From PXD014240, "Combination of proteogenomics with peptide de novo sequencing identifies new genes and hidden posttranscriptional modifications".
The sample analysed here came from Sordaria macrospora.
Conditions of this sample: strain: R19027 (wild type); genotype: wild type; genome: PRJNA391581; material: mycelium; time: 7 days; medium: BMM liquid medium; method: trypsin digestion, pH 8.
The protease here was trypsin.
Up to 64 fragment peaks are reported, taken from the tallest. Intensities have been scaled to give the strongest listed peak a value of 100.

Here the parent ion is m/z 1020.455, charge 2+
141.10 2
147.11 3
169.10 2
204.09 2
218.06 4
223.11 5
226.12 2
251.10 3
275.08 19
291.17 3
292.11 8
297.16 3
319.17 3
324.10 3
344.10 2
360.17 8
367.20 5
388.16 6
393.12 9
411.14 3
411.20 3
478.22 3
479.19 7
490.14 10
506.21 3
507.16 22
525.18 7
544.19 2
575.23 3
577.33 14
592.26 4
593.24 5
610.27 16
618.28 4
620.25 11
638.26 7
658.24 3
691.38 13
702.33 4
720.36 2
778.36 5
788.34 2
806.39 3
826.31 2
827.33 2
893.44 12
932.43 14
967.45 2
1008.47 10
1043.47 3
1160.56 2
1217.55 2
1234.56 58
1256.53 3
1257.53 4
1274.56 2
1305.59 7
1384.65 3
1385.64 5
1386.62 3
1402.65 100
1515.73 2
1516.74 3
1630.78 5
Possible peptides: {"SYC[Carbamidomethyl]GGLPAPEDSDNPLGYK": "99%"}
PTMs: carbamidomethylation on C3
Matched intensity: 74%
Bonds covered: 12 of 18
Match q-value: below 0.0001
Protein: Saccharopine dehydrogenase [NADP(+), L-glutamate-forming] (SMACR_02595, A0A8S9A061)
Residues: 146-164
Residues whose order the peaks leave open: S1-Y2, P9-E10, S12-D13, P15-L16, G17-Y18
Fragment assignments:
141.10 2 internal PA-CO
147.11 3 y1
169.10 2 internal PA
204.09 2 none
218.06 4 internal C[Carbamidomethyl]G
223.11 5 a2
226.12 2 none
251.10 3 b2
275.08 19 internal C[Carbamidomethyl]GG
291.17 3 none
292.11 8 none
297.16 3 none
319.17 3 none
324.10 3 internal YC[Carbamidomethyl]
344.10 2 none
360.17 8 none
367.20 5 y3
388.16 6 internal C[Carbamidomethyl]GGL
393.12 9 b3-H2O
411.14 3 b3
411.20 3 none
478.22 3 none
479.19 7 none
490.14 10 none
506.21 3 none
507.16 22 b5-H2O
525.18 7 b5
544.19 2 internal PEDSD
575.23 3 none
577.33 14 y5
592.26 4 none
593.24 5 none
610.27 16 a6
618.28 4 none
620.25 11 b6-H2O
638.26 7 b6
658.24 3 none
691.38 13 y6
702.33 4 none
720.36 2 none
778.36 5 y15-NH3++
788.34 2 b8-H2O
806.39 3 y16-H2O++
826.31 2 none
827.33 2 none
893.44 12 y8
932.43 14 none
967.45 2 none
1008.47 10 y9
1043.47 3 none
1160.56 2 none
1217.55 2 none
1234.56 58 y11
1256.53 3 none
1257.53 4 none
1274.56 2 none
1305.59 7 y12
1384.65 3 y13-H2O
1385.64 5 none
1386.62 3 none
1402.65 100 y13
1515.73 2 y14
1516.74 3 y14 isotope
1630.78 5 none